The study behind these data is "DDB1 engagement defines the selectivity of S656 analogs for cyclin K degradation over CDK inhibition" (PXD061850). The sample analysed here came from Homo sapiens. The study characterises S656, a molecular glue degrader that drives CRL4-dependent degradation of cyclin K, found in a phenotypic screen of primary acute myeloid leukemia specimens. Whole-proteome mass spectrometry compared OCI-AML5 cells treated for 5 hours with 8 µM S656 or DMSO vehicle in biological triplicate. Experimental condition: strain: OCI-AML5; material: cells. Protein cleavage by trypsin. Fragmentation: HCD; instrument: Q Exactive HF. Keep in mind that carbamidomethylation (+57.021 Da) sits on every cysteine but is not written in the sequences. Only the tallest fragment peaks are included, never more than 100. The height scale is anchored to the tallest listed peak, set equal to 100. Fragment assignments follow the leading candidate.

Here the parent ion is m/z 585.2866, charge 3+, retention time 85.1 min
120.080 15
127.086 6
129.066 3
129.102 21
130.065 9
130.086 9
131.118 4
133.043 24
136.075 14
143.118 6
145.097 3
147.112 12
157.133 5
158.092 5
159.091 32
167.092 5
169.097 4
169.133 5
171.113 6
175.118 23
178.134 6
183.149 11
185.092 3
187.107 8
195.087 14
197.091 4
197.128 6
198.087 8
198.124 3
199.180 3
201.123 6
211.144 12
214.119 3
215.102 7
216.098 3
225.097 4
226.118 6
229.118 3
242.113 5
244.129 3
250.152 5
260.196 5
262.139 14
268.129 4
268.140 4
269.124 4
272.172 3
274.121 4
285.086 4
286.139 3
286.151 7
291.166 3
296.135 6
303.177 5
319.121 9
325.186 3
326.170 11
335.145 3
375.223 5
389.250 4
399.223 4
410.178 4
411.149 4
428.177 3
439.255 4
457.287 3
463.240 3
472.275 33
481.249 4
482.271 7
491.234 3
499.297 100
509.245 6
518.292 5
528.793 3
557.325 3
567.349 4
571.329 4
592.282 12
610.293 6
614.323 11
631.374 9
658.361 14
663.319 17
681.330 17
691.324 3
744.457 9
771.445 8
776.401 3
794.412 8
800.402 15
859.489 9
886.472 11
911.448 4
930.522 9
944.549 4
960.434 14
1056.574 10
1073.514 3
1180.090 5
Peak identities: y1 at 175.118, y2 at 303.177, y4 at 499.297, y4 2+ at 250.152, y5 at 614.323, y6 at 800.402, y7 at 960.434, y8 at 1073.514, b2 at 195.087, b3 at 296.135, b5 at 410.178, b6 at 509.245, b7 at 610.293, b8 at 681.330, b9 at 794.412, y1-NH3 at 158.092, y2-NH3 at 286.151, y4-NH3 at 482.271, b4-H2O at 335.145, b6-H2O at 491.234, b7-H2O at 592.282, b8-H2O at 663.319, b9-H2O at 776.401, a2 at 167.092, a3 at 268.140, a6 at 481.249, int. PV-CO at 169.133, int. PV at 197.128, int. TGG-H2O at 198.087, int. VT at 201.123, int. GGV at 214.119, int. TGG at 216.098, int. LC at 274.121, int. PVQ at 325.186, imm. C(cam) at 133.043, imm. W at 159.091
Interpretation: GHTGGVTALCWDPVQR (very high)
Mods: only the fixed ones | Elemental formula: C75H116N24O23S | Calculated monoisotopic mass: 1752.8366 Da | Explained intensity: 48% | Cleavages seen: 12 of 15 | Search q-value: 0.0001 | Protein match: WD repeat and FYVE domain-containing protein 2 (WDFY2, Q96P53) | Position in protein: 197-212 | Species: Homo sapiens